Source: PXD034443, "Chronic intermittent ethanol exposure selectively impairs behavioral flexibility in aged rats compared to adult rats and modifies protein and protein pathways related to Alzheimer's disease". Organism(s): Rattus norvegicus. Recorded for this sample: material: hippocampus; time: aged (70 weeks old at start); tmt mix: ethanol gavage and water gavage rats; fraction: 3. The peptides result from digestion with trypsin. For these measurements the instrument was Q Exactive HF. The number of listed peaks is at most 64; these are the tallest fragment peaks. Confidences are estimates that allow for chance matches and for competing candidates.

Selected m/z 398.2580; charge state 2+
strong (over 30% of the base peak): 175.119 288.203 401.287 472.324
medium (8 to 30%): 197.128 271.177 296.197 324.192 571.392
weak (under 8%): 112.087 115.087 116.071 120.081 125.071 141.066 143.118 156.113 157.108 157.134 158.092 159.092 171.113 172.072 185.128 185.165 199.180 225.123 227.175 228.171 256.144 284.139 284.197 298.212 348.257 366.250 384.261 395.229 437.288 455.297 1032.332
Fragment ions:
* 175.119 = y1
* 288.203 = y2
* 401.287 = y3
* 472.324 = y4
* 324.192 = b3
* 395.229 = b4
* 157.108 = y1-H2O
* 158.092 = y1-NH3
* 271.177 = y2-NH3
* 384.261 = y3-NH3
* 455.297 = y4-NH3
* 296.197 = a3
* 157.134 = internal AL-CO
* 185.128 = internal AL
* 199.180 = internal LL-CO
* 227.175 = internal LL
* 298.212 = internal ALL
* 112.087 = R-NH3 immonium
Interpretation: (ac)-LPAALLR [toss-up]; else (ac)-LPAAILR [long shot]